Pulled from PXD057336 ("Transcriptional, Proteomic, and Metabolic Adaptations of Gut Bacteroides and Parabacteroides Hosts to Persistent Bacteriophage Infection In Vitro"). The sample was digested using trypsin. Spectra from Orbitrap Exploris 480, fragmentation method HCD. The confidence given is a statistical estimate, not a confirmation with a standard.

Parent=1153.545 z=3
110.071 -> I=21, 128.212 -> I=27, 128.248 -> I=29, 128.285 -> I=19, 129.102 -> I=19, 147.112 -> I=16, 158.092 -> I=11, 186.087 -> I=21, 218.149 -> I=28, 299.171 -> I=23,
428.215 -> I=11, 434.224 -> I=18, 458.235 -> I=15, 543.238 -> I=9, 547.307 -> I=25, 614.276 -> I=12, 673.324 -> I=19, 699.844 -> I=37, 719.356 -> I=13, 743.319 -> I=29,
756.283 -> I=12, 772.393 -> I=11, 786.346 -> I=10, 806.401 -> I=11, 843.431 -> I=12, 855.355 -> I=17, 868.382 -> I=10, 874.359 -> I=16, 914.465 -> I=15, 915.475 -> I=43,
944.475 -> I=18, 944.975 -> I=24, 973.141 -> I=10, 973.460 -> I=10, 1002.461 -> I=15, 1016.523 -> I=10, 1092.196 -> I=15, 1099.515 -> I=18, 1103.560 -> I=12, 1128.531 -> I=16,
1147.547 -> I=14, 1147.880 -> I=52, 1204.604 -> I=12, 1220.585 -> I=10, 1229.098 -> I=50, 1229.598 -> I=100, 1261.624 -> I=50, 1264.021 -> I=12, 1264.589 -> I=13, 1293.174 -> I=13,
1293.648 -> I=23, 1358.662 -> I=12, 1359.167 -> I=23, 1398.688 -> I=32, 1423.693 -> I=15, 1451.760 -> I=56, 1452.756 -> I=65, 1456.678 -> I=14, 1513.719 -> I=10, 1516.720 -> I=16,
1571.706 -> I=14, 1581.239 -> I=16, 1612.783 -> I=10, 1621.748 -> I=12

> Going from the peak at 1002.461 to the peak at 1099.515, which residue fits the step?
Difference 97.054, in line with proline (P) (residue mass 97.053).

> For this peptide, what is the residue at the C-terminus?
Lysine (K).

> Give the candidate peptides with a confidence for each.
NALEDAEMKPEEVDYINVHGTSTPVGDISEAK
How sure: confident, 99%

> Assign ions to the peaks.
imm(H) 110.07, y1-H2O 129.10, y1 147.11, a2 158.09, b2 186.09, y2 218.15, b3 299.17, b4 428.22, y4 434.22, b5 543.24, y5 547.31, b6 614.28, y14++ 699.84, y7 719.36, b7 743.32, b14++ 786.35, y16++ 806.40, b8 874.36, y9 915.48, y18++ 944.48, y18++ M+1 944.98, b9 1002.46, y10 1016.52, b10 1099.52, y11 1103.56, precursor-H2O+++ 1147.55, precursor-NH3+++ 1147.88, y12 1204.60, y23-NH3++ 1220.59, y23++ 1229.10, y23++ M+1 1229.60, y13 1261.62, y25++ 1358.66, y25++ M+1 1359.17, y14 1398.69

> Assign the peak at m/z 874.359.
At m/z 874.359 the ion is b8, which denotes the first 8 residues (NALEDAEM), charge 1+.

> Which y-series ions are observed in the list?
y1, y2, y4, y5, y7, y9, y10, y11, y12, y13, y14, y16, y18, y23 and y25.

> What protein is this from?
3-oxoacyl-[acyl-carrier-protein] synthase 2 (fabF_3, A0A6N2X0X3, Bacteroides intestinalis), residues 289 to 320 (other genes whose proteins hold it: 1).